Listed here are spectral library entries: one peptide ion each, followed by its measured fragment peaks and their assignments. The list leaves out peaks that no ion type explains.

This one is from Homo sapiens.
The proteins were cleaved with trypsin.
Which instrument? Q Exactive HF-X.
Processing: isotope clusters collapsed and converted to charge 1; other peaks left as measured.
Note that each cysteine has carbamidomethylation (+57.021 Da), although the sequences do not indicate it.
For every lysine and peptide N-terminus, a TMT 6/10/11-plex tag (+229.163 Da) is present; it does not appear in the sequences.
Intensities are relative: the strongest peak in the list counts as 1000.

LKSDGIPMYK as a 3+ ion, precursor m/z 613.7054
m=136.076 h=107 (immonium Y)
m=201.106 h=130 (internal-PM-CO)
m=229.101 h=85 (internal-PM)
m=230.170 h=637 (whole tag)
m=315.259 h=39 (a1)
m=343.254 h=70 (b1)
m=376.276 h=397 (y1)
m=539.339 h=427 (y2)
m=670.380 h=234 (y3)
m=672.517 h=32 (a2)
m=700.513 h=53 (b2)
m=767.432 h=877 (y4)
m=902.571 h=864 (b4)
m=931.597 h=48 (a5)
m=937.539 h=107 (y6)
m=959.593 h=980 (b5)
m=1044.682 h=1000 (a6)
m=1072.677 h=396 (b6)
m=1169.730 h=65 (b7)
m=1300.768 h=56 (b8)
m=1496.857 h=50 (y9)
m=1839.104 h=452 (prec)
Chance of being right: 0.99

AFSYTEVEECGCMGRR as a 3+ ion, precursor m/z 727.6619
m=102.055 h=175 (immonium E)
m=112.087 h=84 (immonium R-NH3)
m=120.081 h=150 (immonium F)
m=133.043 h=83 (immonium C(cam))
m=136.076 h=219 (immonium Y)
m=175.119 h=398 (y1)
m=230.171 h=871 (whole tag)
m=273.213 h=118 (a1)
m=301.208 h=184 (b1)
m=371.215 h=71 (y3-NH3)
m=448.276 h=134 (b2)
m=535.308 h=277 (b3)
m=670.377 h=73 (a4)
m=698.372 h=229 (b4)
m=719.308 h=129 (y6-NH3)
m=781.409 h=253 (b5-H2O)
m=799.420 h=255 (b5)
m=879.340 h=133 (y7-NH3)
m=896.366 h=209 (y7)
m=900.468 h=90 (a6)
m=910.451 h=99 (b6-H2O)
m=928.463 h=397 (b6)
m=1008.382 h=95 (y8-NH3)
m=1025.408 h=159 (y8)
m=1027.531 h=89 (b7)
m=1137.426 h=133 (y9-NH3)
m=1156.578 h=72 (b8)
m=1253.519 h=147 (y10)
m=1880.776 h=88 (y15)
m=2180.970 h=1000 (prec)
Chance of being right: 0.99

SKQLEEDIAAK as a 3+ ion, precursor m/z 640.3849
m=230.170 h=367 (whole tag)
m=317.202 h=22 (b1)
m=376.276 h=231 (y1)
m=447.313 h=148 (y2)
m=518.350 h=233 (y3)
m=631.434 h=142 (y4)
m=646.465 h=34 (a2)
m=674.460 h=33 (b2)
m=746.462 h=54 (y5)
m=774.524 h=51 (a3)
m=802.519 h=108 (b3)
m=875.505 h=58 (y6)
m=887.607 h=109 (a4)
m=915.603 h=78 (b4)
m=1004.549 h=44 (y7)
m=1016.651 h=68 (a5)
m=1044.646 h=176 (b5)
m=1117.632 h=21 (y8)
m=1145.694 h=38 (a6)
m=1173.688 h=92 (b6)
m=1270.701 h=32 (b7-H2O)
m=1288.715 h=829 (b7)
m=1373.807 h=29 (a8)
m=1401.800 h=128 (b8)
m=1472.837 h=119 (b9)
m=1543.876 h=30 (b10)
m=1602.951 h=18 (y10)
m=1919.142 h=1000 (prec)
Chance of being right: 0.99

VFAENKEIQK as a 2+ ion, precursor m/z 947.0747
m=230.170 h=323 (whole tag)
m=301.244 h=70 (a1)
m=329.239 h=113 (b1)
m=376.276 h=89 (y1)
m=476.307 h=59 (b2)
m=504.334 h=55 (y2)
m=547.344 h=31 (b3)
m=617.419 h=40 (y3)
m=676.388 h=38 (b4)
m=746.462 h=27 (y4)
m=790.431 h=14 (b5)
m=1103.719 h=29 (y5)
m=1147.688 h=20 (b6)
m=1217.762 h=65 (y6)
m=1248.738 h=20 (a7)
m=1276.731 h=87 (b7)
m=1346.807 h=30 (y7)
m=1389.818 h=46 (b8)
m=1417.841 h=42 (y8)
m=1517.873 h=29 (b9)
m=1564.911 h=129 (y9)
m=1893.145 h=1000 (prec)
Chance of being right: 0.99